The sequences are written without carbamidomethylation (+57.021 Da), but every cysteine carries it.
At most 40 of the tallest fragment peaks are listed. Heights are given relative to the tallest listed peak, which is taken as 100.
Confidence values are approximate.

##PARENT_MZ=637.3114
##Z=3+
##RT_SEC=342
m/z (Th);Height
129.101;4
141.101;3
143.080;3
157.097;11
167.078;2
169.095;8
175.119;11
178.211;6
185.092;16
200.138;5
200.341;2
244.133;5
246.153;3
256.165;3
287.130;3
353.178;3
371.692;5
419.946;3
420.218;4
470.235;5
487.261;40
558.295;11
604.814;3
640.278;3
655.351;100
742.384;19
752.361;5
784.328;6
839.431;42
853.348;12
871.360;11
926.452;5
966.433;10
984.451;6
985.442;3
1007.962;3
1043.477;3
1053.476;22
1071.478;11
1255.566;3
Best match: AALCSHGSSLSPSPAPSQR
Assignment confidence: 0.99
Other candidates: -
Modified residues: only the fixed ones
Formula: C78H128N26O28S
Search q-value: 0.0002
Measured neutral mass: 1908.912 Da
Annotated peaks: 141.101 is int(PA-CO); 143.080 is b2; 157.097 is int(SP-CO); 167.078 is int(SP-H2O); 169.095 is int(PA); 175.119 is y1; 185.092 is int(SP); 244.133 is y4++; 256.165 is b3; 353.178 is int(PSPA); 371.692 is y7++; 420.218 is y8++; 470.235 is y4-NH3; 487.261 is y4; 558.295 is y5; 640.278 is b6; 655.351 is y6; 742.384 is y7; 784.328 is b8; 839.431 is y8; 853.348 is b9-H2O; 871.360 is b9; 926.452 is y9; 966.433 is b10-H2O; 984.451 is b10; 1053.476 is b11-H2O; 1071.478 is b11; 1255.566 is b13

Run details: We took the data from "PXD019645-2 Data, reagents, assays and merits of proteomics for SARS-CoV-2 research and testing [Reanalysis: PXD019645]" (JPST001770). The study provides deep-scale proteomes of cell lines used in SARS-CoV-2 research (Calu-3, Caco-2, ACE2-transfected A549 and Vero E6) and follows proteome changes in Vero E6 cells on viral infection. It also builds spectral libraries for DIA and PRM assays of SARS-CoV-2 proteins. The proteins had been digested by trypsin. Instrument of acquisition: Orbitrap Fusion Lumos.